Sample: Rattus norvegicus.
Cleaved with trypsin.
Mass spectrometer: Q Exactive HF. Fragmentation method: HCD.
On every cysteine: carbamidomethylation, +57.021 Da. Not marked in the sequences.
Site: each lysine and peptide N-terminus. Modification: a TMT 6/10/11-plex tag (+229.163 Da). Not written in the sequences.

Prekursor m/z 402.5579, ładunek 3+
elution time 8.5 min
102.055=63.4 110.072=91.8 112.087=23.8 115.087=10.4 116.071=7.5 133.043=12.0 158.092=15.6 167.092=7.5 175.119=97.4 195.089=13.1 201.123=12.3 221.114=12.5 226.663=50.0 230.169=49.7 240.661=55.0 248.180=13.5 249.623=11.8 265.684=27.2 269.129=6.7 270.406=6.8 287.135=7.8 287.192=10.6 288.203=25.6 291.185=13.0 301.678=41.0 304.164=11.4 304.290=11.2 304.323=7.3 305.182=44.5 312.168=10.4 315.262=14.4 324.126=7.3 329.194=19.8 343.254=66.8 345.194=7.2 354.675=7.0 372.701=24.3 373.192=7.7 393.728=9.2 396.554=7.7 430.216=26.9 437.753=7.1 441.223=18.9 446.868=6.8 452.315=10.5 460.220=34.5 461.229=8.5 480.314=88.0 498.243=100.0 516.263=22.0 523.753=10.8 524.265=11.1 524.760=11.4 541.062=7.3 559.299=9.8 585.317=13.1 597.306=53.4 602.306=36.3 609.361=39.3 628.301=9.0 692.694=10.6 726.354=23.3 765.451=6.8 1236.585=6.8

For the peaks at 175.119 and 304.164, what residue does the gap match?
For a gap of 129.045, the match is glutamate (E), with residue mass 129.043.

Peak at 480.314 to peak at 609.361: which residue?
Gap 129.047: glutamate (E), residue mass 129.043.

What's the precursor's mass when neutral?
Subtract 1.00728 from the m/z and multiply the result by 3: 1204.652 Da.

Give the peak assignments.
ion	m/z
y4	498.243
y1	175.119
H immonium	110.072
b2	480.314
b1	343.254
E immonium	102.055
b2++	240.661
y5	597.306
cleaved tag	230.169
b3++	305.182
b3	609.361
R-NH3 immonium	112.087
y6	726.354
y3	441.223
y1-NH3	158.092
a1	315.262
int(GH)	195.089
y3++	221.114
y4++	249.623
y2	304.164
a2	452.315
y2-NH3	287.135
precursor-H2O+++	396.554
int(GH-CO)	167.092
y6-H2O++	354.675
b5	765.451

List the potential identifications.
  LHEVGHER [high, 99%]

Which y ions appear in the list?
y1, y2, y3, y4, y5 and y6.